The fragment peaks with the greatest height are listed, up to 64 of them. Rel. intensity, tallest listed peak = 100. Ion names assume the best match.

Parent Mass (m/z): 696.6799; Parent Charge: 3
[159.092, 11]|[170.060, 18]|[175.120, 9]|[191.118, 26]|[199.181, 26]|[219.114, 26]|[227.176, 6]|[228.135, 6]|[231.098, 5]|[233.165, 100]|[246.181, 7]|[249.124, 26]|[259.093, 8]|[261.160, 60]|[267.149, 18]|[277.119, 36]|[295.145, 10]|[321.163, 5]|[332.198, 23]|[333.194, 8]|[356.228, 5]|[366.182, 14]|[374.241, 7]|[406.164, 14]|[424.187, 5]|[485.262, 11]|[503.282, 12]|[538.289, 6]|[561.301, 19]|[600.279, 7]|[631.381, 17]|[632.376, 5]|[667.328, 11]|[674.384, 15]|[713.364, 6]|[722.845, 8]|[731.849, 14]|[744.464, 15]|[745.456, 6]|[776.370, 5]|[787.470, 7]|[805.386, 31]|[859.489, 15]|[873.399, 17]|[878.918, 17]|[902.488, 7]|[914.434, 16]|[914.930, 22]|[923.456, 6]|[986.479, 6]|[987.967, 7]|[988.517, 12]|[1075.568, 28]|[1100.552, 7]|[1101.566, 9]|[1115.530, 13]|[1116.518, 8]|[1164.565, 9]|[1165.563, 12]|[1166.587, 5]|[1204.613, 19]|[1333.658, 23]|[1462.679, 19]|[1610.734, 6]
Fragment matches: 246.181 y2 +VK, 374.241 y3 +Q, 503.282 y4 +E, 631.381 y5 +K, 744.464 y6 +I, 859.489 y7 +D, 988.517 y8 +E, 1075.568 y9 +S, 538.289 y9^2+, 1204.613 y10 +E, 1333.658 y11 +E, 667.328 y11^2+, 1462.679 y12 +E, 731.849 y12^2+, 805.386 y13^2+ +F, 878.918 y14^2+ +F, 914.434 y15^2+ +A, 987.967 y16^2+ +F, 261.160 b2 +LF, 332.198 b3 +A, 356.228 y3-H2O, 485.262 y4-H2O, 722.845 y12-H2O^2+, 233.165 a2, 191.118 int FA-CO, 219.114 int FA, 228.135 int QV, 231.098 int EE-CO, 249.124 int FE-CO, 259.093 int EE, 267.149 int FF-CO, 277.119 int FE, 295.145 int FF, 366.182 int FAF, 406.164 int FEE, 424.187 int FFE, 914.930 y15^2+ 13C
Matches: {"LFAFFEEESEDIKEQVK": "99%"}
Elemental formula: C96H142N20O32; Monoisotopic mass: 2087.0099 Da; Precursor mass error: +3.8 ppm; Matched intensity: 73%; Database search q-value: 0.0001; Neutral mass: 2087.018 Da
Looks chimeric with: LLDM[+15.9949]DLLGEISR, charge 2, m/z 695.87; its peaks: 175.120 y1, 227.176 b2, 561.301 y5, 674.384 y6, 787.470 y7, 1164.565 y10

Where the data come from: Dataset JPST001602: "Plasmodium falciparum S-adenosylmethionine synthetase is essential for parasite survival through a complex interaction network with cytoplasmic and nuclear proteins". Sample details: organism: Plasmodium falciparum; strain: NF54; extract: streptavidin pull-down of biotinylated proteins; method: nanoLC-MS/MS Orbitrap Exploris 480 DDA positive mode. The protease here was trypsin. The fragmentation method was HCD.